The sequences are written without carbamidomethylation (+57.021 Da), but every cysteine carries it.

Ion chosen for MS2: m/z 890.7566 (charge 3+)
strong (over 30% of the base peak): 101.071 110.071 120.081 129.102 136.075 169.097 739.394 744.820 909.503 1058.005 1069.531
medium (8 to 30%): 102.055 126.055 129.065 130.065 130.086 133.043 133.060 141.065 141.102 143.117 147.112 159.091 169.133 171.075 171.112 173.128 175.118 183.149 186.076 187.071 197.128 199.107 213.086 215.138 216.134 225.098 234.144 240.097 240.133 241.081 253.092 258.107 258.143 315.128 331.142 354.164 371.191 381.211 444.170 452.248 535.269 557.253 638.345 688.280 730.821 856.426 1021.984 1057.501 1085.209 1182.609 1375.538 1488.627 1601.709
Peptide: ADQELAMYSHDNIICGITSVAFSK, high, 99%
Modifications: only the fixed ones | Chemical formula: C115H180N30O39S2 | Monoisotopic mass: 2669.2465 Da | Precursor error: +0.5 ppm | Share of listed intensity explained: 75% | Cleavages seen: 15 of 23 | Species: Brugia malayi | Measured neutral mass: 2669.248 Da
Peak assignments: imm Q (101.07), imm E (102.06), imm H (110.07), imm F (120.08), y_1-H2O (129.10), y_1-NH3 (130.09), imm C(cam) (133.04), imm Y (136.08), internal GI-CO (143.12), y_1 (147.11), internal GI (171.11), b_2 (187.07), internal IT-H2O (197.13), internal IT (215.14), y_2-H2O (216.13), internal SH (225.10), y_2 (234.14), internal QE-H2O (240.10), internal SVA-H2O (240.13), internal HD (253.09), internal QE (258.11), internal SVA (258.14), b_3 (315.13), internal ICG (331.14), internal QEL (371.19), y_3 (381.21), b_4 (444.17), y_4 (452.25), y_10(2+) (535.27), b_5 (557.25), y_6 (638.35), b_12(2+) (688.28), y_7 (739.39), b_13(2+) (744.82), y_9 (909.50), y_18(2+) (1021.98), y_19(2+) (1057.50), y_19(2+)+i (1058.01), y_10 (1069.53), y_11 (1182.61), b_13 (1488.63), b_14 (1601.71)

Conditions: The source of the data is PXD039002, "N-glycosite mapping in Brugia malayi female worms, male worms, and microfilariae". Source species: Brugia malayi. Sample details: material: microfilariae; time: microfilariae; treatment: PNGase F deglycosylation in 18O water; extract: total tryptic peptides (no enrichment). The protease used was trypsin. Instrument: Q Exactive (fragmentation by HCD).